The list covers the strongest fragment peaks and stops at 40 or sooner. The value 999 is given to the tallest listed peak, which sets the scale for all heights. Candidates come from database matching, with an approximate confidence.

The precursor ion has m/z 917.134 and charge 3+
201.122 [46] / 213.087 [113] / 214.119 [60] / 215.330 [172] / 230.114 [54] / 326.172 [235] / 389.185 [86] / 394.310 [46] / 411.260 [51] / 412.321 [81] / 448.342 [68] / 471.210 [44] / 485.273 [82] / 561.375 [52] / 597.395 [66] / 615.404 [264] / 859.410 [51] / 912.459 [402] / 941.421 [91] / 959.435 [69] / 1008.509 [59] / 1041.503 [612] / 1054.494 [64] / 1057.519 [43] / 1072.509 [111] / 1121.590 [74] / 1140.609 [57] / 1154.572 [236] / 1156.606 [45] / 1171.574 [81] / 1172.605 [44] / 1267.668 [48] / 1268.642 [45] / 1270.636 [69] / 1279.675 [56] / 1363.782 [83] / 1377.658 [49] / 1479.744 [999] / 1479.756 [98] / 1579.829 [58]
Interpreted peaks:
201.122: SL internal
213.087: PD internal
214.119: b2
230.114: TQ internal
326.172: PDL internal
912.459: y7
941.421: b9-H2O
959.435: b9
1041.503: y8
1054.494: b10-H2O
1072.509: b10
1154.572: y9
1171.574: b11
1267.668: y10
1268.642: y22^2
1270.636: b12
1479.744: y12
Leading candidate: VNPAC(cam)TTQSLVVPDLIEGQEYLFR
Probability correct: 90%
Modifications: carbamidomethylation on C5
Chemical formula: C122H193N31O39S
Calculated mass: 2748.3793 Da
Matched intensity: 66%
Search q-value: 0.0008
Species: Danio rerio
Measured neutral mass: 2748.380 Da
Stretches of unproven order: V1-N2, P3-S9, P13-D14, G18-R24

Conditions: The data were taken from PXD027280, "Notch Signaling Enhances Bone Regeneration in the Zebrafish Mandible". The material is from Danio rerio. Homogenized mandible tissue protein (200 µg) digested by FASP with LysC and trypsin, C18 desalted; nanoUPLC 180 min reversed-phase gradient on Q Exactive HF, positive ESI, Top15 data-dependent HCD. Experimental condition: material: regenerating mandible tissue. Peptides were produced with trypsin as the protease. The instrument used was Q Exactive HF. The peak lists were processed by MaxQuant, which moves fragments of known charge to their 1+ m/z.